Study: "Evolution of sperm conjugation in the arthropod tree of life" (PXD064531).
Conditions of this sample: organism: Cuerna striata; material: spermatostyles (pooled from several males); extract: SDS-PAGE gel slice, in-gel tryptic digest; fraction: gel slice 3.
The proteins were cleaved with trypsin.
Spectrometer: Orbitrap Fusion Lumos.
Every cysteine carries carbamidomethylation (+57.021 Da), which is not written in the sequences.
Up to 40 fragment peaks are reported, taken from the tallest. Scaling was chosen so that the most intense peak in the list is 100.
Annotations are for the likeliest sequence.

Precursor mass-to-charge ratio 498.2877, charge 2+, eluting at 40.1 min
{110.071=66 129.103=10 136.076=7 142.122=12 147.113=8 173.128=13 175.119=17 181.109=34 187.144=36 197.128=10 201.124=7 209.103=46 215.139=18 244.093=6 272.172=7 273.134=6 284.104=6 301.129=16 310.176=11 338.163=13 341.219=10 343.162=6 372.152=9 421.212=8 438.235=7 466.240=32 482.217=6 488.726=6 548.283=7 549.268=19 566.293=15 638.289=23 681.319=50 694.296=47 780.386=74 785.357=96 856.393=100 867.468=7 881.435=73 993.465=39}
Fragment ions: 129.103 y1-H2O+; 147.113 y1+; 341.219 y3+; 867.468 y7+
Peptide: KPDWKPPK
Confidence: 90%
Mods: none
Calculated monoisotopic mass: 994.5600 Da
Precursor mass error: +0.8 ppm
Matched intensity: 4%
Protein: TspO/MBR-related protein (g.23953, A0A1B6GB01)
Location: 38-45